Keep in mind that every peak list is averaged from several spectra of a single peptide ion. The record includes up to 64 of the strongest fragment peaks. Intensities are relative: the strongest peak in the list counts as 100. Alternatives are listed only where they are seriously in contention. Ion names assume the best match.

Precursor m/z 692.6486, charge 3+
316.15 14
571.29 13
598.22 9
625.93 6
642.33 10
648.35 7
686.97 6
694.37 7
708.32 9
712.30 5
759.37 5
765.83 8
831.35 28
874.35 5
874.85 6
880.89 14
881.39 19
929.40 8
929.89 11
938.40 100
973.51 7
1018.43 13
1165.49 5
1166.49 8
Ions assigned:
ion	m/z
y4	571.29
y5 +A	642.33
y8 +SC[Carbamidomethyl]E	1018.43
y9 +F	1165.49
y11++ +HL	708.32
y12++ +D	765.83
y13++ +M	831.35
y14++ +V	880.89
y15++ +D	938.40
y15+++	625.93
b3 +SID	316.15
y15-H2O++	929.40
y15-NH3++	929.89
precursor-NH3+++	686.97
y14++ iso1	881.39
y9 iso1	1166.49
Rank 1: SIDVMDHLFSC[Carbamidomethyl]EATWHK (prob. 0.99)
Monoisotopic mass: 2074.9241 Da; Bonds covered: 9 of 16; Order not shown by the fragments: S1-I2, H7-L8, S10-E12, T14-K17

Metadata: The sample was taken from Zea mays. Fragmented using CID.